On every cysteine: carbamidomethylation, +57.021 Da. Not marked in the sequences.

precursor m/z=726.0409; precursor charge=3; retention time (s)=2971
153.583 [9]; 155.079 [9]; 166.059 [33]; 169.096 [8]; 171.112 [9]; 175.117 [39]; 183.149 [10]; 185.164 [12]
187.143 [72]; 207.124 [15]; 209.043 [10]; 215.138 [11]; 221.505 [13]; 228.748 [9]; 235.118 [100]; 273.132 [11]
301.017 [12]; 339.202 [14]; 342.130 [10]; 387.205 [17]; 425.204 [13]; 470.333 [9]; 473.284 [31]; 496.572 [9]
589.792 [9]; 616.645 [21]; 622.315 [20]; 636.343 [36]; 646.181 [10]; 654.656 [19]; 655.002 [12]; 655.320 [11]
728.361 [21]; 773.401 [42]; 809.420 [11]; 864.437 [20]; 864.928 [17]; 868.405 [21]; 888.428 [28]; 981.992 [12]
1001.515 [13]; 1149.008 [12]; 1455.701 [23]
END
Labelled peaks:
y1: 175.117
y5: 473.284
y6: 636.343
y7: 773.401
y7^2: 387.205
y8: 888.428
y9: 1001.515
y11^2: 622.315
y13: 1455.701
y13^2: 728.361
y16^2: 864.437
b2: 215.138
a2: 187.143
GI internal: 171.112
PH-CO internal: 207.124
PH internal: 235.118
PDE internal: 342.130
Peptide: TIPHSGKPDELIDHYGIGAR
P(correct): 0.99
Mods: none
Formula: C96H150N28O30
Theoretical neutral mass: 2175.1073 Da
Mass error: -2.9 ppm
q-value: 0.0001
From protein: Transketolase (Tktl, A0A0K2GG43)
Protein's organism: Nitrospira moscoviensis
Residues the ladder does not order: T1-I2, P3-H4, S5-K7, P8-D9, E10-L11, G16-A19

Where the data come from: Origin (species): Nitrospira moscoviensis. Recorded for this sample: run type: fraction series; strain: M-1; genome: NZ_CP011801.1; material: cells; medium: NOB mineral salts medium with nitrite; setting: membrane bioreactor, steady state; extract: soluble protein fraction, high pH reversed-phase fractionated; fraction: high pH fraction 4. The digest was prepared with trypsin. The instrument used was Q Exactive.